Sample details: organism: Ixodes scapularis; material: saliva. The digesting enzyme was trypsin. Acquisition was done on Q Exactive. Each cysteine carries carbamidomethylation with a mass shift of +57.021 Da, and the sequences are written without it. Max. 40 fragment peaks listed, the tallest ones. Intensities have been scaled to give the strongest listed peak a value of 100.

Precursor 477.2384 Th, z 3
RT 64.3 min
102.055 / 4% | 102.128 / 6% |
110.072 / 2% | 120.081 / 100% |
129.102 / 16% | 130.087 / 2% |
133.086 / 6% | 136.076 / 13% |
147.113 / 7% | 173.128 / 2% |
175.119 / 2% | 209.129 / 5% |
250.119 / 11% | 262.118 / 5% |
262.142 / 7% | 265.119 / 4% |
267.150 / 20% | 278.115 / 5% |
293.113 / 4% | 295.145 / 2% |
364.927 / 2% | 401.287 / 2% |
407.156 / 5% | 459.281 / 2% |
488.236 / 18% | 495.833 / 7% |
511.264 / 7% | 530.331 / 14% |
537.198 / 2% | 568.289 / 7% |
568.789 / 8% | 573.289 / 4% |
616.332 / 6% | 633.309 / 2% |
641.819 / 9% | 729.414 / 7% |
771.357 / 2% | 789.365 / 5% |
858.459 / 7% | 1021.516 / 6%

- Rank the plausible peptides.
  FFNYEIKPEDK
Certainty: 99%

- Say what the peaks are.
  102.055	immonium E
120.081	immonium F
129.102	y1-18
130.087	y1-17
136.076	immonium Y
147.113	y1
250.119	internal-NY-28
262.118	internal-FN
262.142	y2
265.119	internal-YE-28
267.150	a2
278.115	internal-NY
293.113	internal-YE
295.145	b2
407.156	internal-NYE
488.236	y4
511.264	y8(2+)
568.289	y9(2+)
568.789	y9(2+) M+1
616.332	y5
633.309	y10-17(2+)
641.819	y10(2+)
729.414	y6
858.459	y7
1021.516	y8

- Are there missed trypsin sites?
  Missed cleavages: none.

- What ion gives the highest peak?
  The annotation at m/z 120.081 is immonium F, which stands for the immonium ion of phenylalanine.

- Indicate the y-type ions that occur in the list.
  y1, y2, y4, y5, y6, y7, y8, y9 and y10.